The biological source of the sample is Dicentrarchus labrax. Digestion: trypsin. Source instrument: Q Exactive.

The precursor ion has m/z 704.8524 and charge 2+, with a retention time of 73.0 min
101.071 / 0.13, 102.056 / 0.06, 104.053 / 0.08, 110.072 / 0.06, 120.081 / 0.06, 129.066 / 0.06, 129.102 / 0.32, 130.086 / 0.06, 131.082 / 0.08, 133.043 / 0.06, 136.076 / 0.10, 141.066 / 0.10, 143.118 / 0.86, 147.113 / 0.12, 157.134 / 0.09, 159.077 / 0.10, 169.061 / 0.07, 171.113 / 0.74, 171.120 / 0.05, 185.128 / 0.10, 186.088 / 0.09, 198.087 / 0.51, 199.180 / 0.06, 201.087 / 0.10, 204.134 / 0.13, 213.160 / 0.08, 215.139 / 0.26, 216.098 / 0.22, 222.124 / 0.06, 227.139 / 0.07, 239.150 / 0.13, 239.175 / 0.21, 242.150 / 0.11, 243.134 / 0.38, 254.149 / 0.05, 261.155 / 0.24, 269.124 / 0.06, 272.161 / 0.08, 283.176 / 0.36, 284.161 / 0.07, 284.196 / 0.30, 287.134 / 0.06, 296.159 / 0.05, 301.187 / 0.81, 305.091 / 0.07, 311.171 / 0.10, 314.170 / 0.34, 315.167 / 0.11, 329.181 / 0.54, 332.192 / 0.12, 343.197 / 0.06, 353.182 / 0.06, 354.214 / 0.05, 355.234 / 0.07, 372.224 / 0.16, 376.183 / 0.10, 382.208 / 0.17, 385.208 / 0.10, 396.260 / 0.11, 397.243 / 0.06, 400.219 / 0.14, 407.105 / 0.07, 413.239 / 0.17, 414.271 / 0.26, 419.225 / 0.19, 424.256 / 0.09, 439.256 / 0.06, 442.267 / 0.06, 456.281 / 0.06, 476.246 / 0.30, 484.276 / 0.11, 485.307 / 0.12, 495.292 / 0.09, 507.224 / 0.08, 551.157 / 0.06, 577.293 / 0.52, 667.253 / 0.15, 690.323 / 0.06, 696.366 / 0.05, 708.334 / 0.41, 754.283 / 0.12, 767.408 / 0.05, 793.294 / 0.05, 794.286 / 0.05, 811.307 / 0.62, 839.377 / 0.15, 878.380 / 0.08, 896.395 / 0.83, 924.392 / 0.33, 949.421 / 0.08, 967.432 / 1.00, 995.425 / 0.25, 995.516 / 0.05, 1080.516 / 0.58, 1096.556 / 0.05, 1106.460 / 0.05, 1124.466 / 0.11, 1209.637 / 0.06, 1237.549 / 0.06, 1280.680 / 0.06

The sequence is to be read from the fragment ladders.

The precursor is at m/z 704.8524, its charge is 2+, and its neutral mass is 1407.690 Da.

Series: y; read from: C-terminus; start: water plus a proton (19.018):
y1 147.113: +128.095 = K
y2 204.134: +57.021 = G
y3 332.192: +128.058 = Q
y4 419.225: +87.033 = S
y5 476.246: +57.021 = G
y6 577.293: +101.047 = T
y7 708.334: +131.041 = M
y8 839.377: +131.043 = M
y9 896.395: +57.018 = G
y10 967.432: +71.037 = A
y11 1080.516: +113.084 = L/I
Mass difference, last y ion to MH+: 328.18 = an unassigned stretch

b series, read from the N-terminus, starting from a proton (1.007):
b2 159.077: +158.070 = perhaps A + S, or G + T (order unknown)
b3 216.098: +57.021 = G
b4 329.181: +113.083 = L/I
b5 442.267: +113.086 = L/I

Combined: [gap 158.070]GLLAGMMTGSQGK. These steps give only the mass of each gap. I and L are not distinguished.

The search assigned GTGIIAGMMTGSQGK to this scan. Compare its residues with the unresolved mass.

GT weighs 158.069, for the gap of 158.070.
The peptide's calculated mass is 1407.685 Da.

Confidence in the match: 99%
Fragment ions:
967.432,y10
896.395,y9
301.187,a4
1080.516,y11
329.181,b4
577.293,y6
198.087,b3-H2O
708.334,y7
129.102,y1-H2O
476.246,y5
284.196,internal GII
414.271,a5
216.098,b3
419.225,y4
839.377,y8
101.071,imm. Q
204.134,y2
332.192,y3
147.113,y1
315.167,y3-NH3
242.150,internal IAG
159.077,b2
141.066,b2-H2O
311.171,b4-H2O
495.292,b6-H2O
424.256,b5-H2O
949.421,y10-H2O
878.380,y9-H2O
104.053,imm. M
272.161,internal TGI
131.082,a2
355.234,internal GIIA
442.267,b5
130.086,y1-NH3
690.323,y7-H2O
254.149,internal TGI-H2O